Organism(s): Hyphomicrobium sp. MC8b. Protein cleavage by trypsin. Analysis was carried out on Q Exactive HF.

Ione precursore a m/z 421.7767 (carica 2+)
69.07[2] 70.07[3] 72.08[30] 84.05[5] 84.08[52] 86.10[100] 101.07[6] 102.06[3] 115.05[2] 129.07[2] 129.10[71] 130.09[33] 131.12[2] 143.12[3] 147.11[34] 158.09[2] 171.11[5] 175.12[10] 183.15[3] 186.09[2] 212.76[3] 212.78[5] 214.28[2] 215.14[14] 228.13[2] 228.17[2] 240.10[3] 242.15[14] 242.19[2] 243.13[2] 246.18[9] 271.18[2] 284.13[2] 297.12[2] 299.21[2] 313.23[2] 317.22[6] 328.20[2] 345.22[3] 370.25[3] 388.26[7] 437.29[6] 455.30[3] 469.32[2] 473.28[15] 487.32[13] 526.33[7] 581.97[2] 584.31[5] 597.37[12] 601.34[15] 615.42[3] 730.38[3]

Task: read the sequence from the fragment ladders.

The precursor is at m/z 421.7767, its charge is 2+, and its neutral mass is 841.539 Da.

Stepping through the y ions from the C-terminus, beginning from water plus a proton (19.018):
y1 147.11: +128.09 = K
y2 246.18: +99.07 = V
y3 317.22: +71.04 = A
y4 388.26: +71.04 = A
y5 487.32: +99.06 = V
y6 615.42: +128.10 = K
From the final y ion to the whole peptide (MH+): 227.13 = possibly A + R, or L/I + N, or Q + V

Stepping through the b ions from the N-terminus, beginning from a proton (1.007):
b ion 115.05: +114.04 = a mass that would fit N, or G + G
b ion 228.13: +113.08 = L/I
b ion 455.30: +227.17 = possibly K + V
b ion 526.33: +71.03 = A
b ion 597.37: +71.04 = A
The gap from the last b ion to the whole peptide (MH+, less water) is 227.17, which corresponds to possibly K + V

Combined: {114.04}LKVAAVK. These steps give only the mass of each gap. Mass does not tell L from I, so L stands for either.

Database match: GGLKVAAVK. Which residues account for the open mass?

The gap of 114.04 is GG, calculated 114.043.
The whole peptide comes to 841.539 Da, against 841.539 measured.

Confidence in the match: near certain
Marked peaks:
| m/z | ion |
|---|---|
| 72.08 | immonium V |
| 84.08 | immonium K-NH3 |
| 86.10 | immonium L/I |
| 115.05 | b2+ |
| 129.10 | y1-H2O+ |
| 130.09 | y1-NH3+ |
| 143.12 | int GL-CO |
| 147.11 | y1+ |
| 171.11 | int GL |
| 228.13 | b3+ |
| 228.17 | y2-H2O+ |
| 242.15 | int VAA |
| 242.19 | int LK |
| 246.18 | y2+ |
| 299.21 | y3-H2O+ |
| 317.22 | y3+ |
| 370.25 | y4-H2O+ |
| 388.26 | y4+ |
| 437.29 | b5-H2O+ |
| 455.30 | b5+ |
| 487.32 | y5+ |
| 526.33 | b6+ |
| 597.37 | b7+ |
| 615.42 | y6+ |